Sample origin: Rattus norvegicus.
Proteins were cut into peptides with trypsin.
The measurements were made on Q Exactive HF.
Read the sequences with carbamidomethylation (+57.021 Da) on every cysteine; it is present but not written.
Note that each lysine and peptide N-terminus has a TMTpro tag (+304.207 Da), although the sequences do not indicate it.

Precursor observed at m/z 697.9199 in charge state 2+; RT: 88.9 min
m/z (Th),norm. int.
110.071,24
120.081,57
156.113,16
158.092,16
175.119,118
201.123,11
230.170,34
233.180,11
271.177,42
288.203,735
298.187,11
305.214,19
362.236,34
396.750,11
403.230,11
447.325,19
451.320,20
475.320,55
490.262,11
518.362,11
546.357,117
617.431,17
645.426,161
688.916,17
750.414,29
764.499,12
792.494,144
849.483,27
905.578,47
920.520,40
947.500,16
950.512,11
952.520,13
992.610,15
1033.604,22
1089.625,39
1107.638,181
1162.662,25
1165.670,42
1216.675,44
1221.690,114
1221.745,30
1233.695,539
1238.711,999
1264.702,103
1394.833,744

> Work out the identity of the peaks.
y1+ +R at 175.119; y2+ +I at 288.203; y3+ +D at 403.230; y4+ +S at 490.262; y6+ +FI at 750.414; y7+ +V at 849.483; y8+ +A at 920.520; y9+ +L at 1033.604; b1+ +G at 362.236; b2+ +L at 475.320; b3+ +A at 546.357; b4+ +V at 645.426; b5+ +F at 792.494; b6+ +I at 905.578; b7+ +S at 992.610; b8+ +D at 1107.638; y1-NH3+ at 158.092; y2-NH3+ at 271.177; b8-H2O+ at 1089.625; a2+ at 447.325; a3+ at 518.362; a4+ at 617.431; a5+ at 764.499; precursor-H2O++ at 688.916; precursor+ at 1394.833; IS internal at 201.123; immonium F at 120.081; tag ion at 305.214

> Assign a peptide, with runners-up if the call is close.
GLAVFISDIR, probability 99%

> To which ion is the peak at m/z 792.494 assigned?
The ion b5+ gives the peak at m/z 792.494; it corresponds to the first 5 residues (GLAVF), charge 1+.

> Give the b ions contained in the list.
b1, b2, b3, b4, b5, b6, b7 and b8.

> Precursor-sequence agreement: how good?
The expected m/z is 697.9200, making the error -0.1 ppm.